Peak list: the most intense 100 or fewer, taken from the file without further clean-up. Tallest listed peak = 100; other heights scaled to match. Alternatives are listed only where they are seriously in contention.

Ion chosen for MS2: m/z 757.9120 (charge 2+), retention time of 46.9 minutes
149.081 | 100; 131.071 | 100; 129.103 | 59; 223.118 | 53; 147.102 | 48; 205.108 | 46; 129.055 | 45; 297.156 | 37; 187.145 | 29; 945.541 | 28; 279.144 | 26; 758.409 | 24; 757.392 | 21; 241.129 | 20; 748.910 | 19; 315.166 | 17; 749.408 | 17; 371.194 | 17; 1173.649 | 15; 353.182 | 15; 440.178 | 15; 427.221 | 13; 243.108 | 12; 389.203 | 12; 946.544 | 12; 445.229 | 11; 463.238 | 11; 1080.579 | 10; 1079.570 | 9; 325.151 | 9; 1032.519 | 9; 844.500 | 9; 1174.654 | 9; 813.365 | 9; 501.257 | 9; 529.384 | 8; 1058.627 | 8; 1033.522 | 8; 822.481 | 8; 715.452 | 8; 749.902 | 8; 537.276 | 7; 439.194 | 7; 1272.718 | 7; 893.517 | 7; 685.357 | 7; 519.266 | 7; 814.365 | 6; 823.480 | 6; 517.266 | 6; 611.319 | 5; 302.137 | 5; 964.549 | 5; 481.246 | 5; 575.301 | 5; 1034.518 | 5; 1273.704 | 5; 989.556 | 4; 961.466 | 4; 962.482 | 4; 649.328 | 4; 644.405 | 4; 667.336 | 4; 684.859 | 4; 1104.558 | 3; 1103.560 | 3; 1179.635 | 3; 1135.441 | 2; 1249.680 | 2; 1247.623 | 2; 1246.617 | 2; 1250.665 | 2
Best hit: QNVDITEADIIRK
How sure: almost certain
Other possibilities: nothing close
Chemical formula: C64H111N19O23; Monoisotopic mass: 1513.8100 Da; Precursor error: -0.4 ppm; Cleavages seen: 9 of 12; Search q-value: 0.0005; Protein match: PRE-binding protein (PF3D7_1011800, Q8IJS7); Precursor neutral mass: 1513.809 Da; Order not shown by the fragments: Q1-N2, I10-R12
Peak labels:
  529.384 y4
  644.405 y5
  715.452 y6
  844.500 y7
  945.541 y8
  1058.627 y9
  1173.649 y10
  1272.718 y11
  243.108 b2
  684.859 b12++
  129.103 y1-H2O
  685.357 y12-NH3++
  325.151 b3-NH3
  439.194 b4-H2O
  440.178 b4-NH3
  748.910 parent-H2O++
  749.408 parent-H2O++ isotope
  946.544 y8 isotope
  1174.654 y10 isotope

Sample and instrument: Sample: Plasmodium falciparum 3D7. Formaldehyde cross-linked ring-stage parasites, nuclear chromatin sonicated, anti-HA immunoprecipitation of dCas9-3HA, on-bead trypsin/LysC digestion, C18 StageTip desalting; nanoLC-MS/MS data-dependent label-free on Q Exactive HF-X. The digest was prepared with trypsin. The instrument in this experiment was Q Exactive HF-X; ions were fragmented by HCD.